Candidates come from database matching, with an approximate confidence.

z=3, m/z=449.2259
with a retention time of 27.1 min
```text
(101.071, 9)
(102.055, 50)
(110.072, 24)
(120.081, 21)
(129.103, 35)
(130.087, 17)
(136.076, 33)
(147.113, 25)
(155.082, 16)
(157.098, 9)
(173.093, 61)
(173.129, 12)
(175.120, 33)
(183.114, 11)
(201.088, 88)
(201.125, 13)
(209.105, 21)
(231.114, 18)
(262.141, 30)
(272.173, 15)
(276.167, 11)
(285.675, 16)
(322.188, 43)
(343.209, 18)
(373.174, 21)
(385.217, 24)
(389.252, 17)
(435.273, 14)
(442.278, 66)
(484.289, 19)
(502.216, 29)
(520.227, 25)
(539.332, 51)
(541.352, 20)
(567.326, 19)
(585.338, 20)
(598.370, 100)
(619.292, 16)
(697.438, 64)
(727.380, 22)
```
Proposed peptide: LAHLYEVEEDK
Estimated confidence: confident
Elemental formula: C60H92N14O21
Error: -0.2 ppm
Backbone bonds with an ion: 6 of 10
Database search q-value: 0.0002
Stretches of unproven order: L1-H3, Y5-E6
Peaks accounted for:
147.11 y1
262.14 y2
520.23 y4
619.29 y5
322.19 b3
435.27 b4
727.38 b6
129.10 y1-H2O
130.09 y1-NH3
373.17 y3-H2O
502.22 y4-H2O
102.06 immonium E
110.07 immonium H
136.08 immonium Y

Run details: The protein sample was treated with trypsin for digestion. Mass spectrometer Q Exactive, fragmentation HCD.